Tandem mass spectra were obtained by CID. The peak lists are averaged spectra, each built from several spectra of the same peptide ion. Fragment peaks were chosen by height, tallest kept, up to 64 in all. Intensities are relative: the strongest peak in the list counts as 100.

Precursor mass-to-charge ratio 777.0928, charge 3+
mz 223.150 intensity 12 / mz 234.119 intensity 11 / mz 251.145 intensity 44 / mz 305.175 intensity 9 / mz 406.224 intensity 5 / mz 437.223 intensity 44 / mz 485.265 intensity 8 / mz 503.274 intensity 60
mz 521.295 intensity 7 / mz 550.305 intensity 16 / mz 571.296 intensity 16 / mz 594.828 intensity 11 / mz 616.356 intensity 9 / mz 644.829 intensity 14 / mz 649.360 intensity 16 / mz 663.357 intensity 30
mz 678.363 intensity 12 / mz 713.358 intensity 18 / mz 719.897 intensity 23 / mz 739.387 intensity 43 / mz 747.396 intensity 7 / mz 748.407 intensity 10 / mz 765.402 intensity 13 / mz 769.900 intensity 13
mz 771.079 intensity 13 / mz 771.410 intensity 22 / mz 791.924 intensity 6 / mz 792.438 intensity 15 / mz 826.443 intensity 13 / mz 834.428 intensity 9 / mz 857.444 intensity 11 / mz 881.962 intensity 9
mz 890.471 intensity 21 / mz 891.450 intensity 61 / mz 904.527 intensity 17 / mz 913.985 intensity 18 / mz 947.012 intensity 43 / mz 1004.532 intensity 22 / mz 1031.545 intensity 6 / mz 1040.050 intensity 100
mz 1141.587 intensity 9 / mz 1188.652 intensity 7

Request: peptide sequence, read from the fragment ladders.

With a charge of 3+, the precursor at m/z 777.0928 amounts to 2328.257 Da as a neutral molecule.

y fragments, read from the C-terminus, starting with one water and one proton (19.018):
y 305.175: +286.157 = unidentified residues
y 406.224: +101.049 = T
y 503.274: +97.050 = P
y 616.356: +113.082 = L/I
y 747.396: +131.040 = M
y 834.428: +87.032 = S
y 891.450: +57.022 = G
y 1004.532: +113.082 = L/I
y 1141.587: +137.055 = H
Subtract the last y ion from the whole peptide (MH+): 1187.68 = unidentified residues

b ladder as read from the N-terminus, with a proton (1.007) as the base:
b2 251.145: +250.138 = a gap that fits H + L/I (order open)
b3 437.223: +186.078 = W
b4 550.305: +113.082 = L/I
b5 678.363: +128.058 = Q
b7 904.527: +226.164 = a gap consistent with L/I + L/I
b9 1188.652: +284.125 = a gap that fits F + H (order open)

These steps get as far as (250.138 Da)WLQ(226.164 Da)(284.125 Da)HLGSMLPT(286.157 Da), leaving the gaps open. L is written for L/I.

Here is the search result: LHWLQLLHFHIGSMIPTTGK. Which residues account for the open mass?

- LH: calculated 250.143, observed 250.138
- LL: calculated 226.168, observed 226.164
- HF: calculated 284.127, observed 284.125
- TGK: calculated 286.164, observed 286.157
Its calculated mass is 2328.257 Da, and the precursor gives 2328.257.

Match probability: 99%
Fragment assignments:
| m/z | ion |
|---|---|
| 305.175 | y3 |
| 406.224 | y4 |
| 503.274 | y5 |
| 616.356 | y6 |
| 747.396 | y7 |
| 834.428 | y8 |
| 891.450 | y9 |
| 1004.532 | y10 |
| 1141.587 | y11 |
| 571.296 | y11^2+ |
| 644.829 | y12^2+ |
| 713.358 | y13^2+ |
| 769.900 | y14^2+ |
| 826.443 | y15^2+ |
| 890.471 | y16^2+ |
| 947.012 | y17^2+ |
| 1040.050 | y18^2+ |
| 739.387 | y19^3+ |
| 251.145 | b2 |
| 437.223 | b3 |
| 550.305 | b4 |
| 678.363 | b5 |
| 904.527 | b7 |
| 521.295 | b8^2+ |
| 1188.652 | b9 |
| 594.828 | b9^2+ |
| 663.357 | b10^2+ |
| 719.897 | b11^2+ |
| 748.407 | b12^2+ |
| 791.924 | b13^2+ |
| 857.444 | b14^2+ |
| 913.985 | b15^2+ |
| 485.265 | y5-H2O |
| 881.962 | y16-NH3^2+ |
| 1031.545 | y18-NH3^2+ |
| 223.150 | a2 |
| 771.079 | prec-H2O^3+ |
| 771.410 | prec-NH3^3+ |